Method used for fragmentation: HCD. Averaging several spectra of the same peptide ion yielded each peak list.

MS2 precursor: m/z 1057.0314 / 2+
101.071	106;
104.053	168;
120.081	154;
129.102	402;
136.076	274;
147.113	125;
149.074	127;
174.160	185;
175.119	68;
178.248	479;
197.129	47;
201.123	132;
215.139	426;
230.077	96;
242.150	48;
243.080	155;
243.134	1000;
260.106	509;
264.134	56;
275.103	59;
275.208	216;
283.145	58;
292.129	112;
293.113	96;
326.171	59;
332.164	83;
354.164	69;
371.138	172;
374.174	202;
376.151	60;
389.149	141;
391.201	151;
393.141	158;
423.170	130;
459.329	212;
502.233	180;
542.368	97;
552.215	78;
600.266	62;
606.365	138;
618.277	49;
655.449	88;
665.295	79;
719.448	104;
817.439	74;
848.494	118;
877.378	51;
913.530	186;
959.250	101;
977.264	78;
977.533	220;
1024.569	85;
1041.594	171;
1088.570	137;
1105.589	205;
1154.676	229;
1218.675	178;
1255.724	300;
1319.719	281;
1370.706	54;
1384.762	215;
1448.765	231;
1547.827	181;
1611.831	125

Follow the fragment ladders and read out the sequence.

From precursor m/z 1057.0314 and charge 2+, the neutral mass comes to 2112.048 Da.

The y ions, taken from the C-terminus, build up from water plus a proton (19.018):
y1 147.113: +128.095 = K
y2 275.208: +128.095 = K
y4 459.329: +184.121 = a gap that may be A + L/I (this step gives no order)
y5 606.365: +147.036 = M(+15.99)
y6 719.448: +113.083 = L/I
y7 848.494: +129.046 = E
y8 977.533: +129.039 = E
y9 1105.589: +128.056 = Q
y10 1218.675: +113.086 = L/I
y11 1319.719: +101.044 = T
y12 1448.765: +129.046 = E
y13 1611.831: +163.066 = Y
Whole peptide (MH+) minus the last y ion: 501.22 = a gap of unknown composition

b series, read from the N-terminus, beginning at a proton (1.007):
b2 243.134: +242.127 = a gap that may be E + L/I, or K + N (this step gives no order)
b3 374.174: +131.040 = M
b4 502.233: +128.059 = Q
b5 665.295: +163.062 = Y

Combined: [242.127]MQYETLQEELM[Oxidation][184.121]KK. These steps give only the mass of each gap. Read L as L or I.

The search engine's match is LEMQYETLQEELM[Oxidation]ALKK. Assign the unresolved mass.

242.127 = LE (calculated 242.127)
184.121 = AL (calculated 184.121)
The whole peptide comes to 2112.048 Da, against 2112.048 measured.

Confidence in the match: 99%
Fragment annotation:
243.134	b(2)
260.106	internal MQ
215.139	a(2)
129.102	y(1)-H2O
1255.724	y(11)-CH4SO
1319.719	y(11)
136.076	Imm-Y
1448.765	y(12)
1154.676	y(10)-CH4SO
977.533	y(8)
275.208	y(2)
1384.762	y(12)-CH4SO
459.329	y(4)
1105.589	y(9)
374.174	b(3)
913.530	y(8)-CH4SO
1547.827	y(13)-CH4SO
502.233	b(4)
1218.675	y(10)
371.138	internal EMQ-H2O
1041.594	y(9)-CH4SO
104.053	Imm-M
389.149	internal EMQ
606.365	y(5)
1088.570	y(9)-NH3
423.170	internal MQY
1611.831	y(13)
147.113	y(1)
848.494	y(7)
292.129	internal QY
101.071	Imm-Q
719.448	y(6)
542.368	y(5)-CH4SO
293.113	internal YE
655.449	y(6)-CH4SO
332.164	internal LM[Oxidation]A
665.295	b(5)
552.215	internal EMQY
275.103	internal YE-H2O
264.134	internal QY-CO
877.378	b(7)-H2O
242.150	internal LQ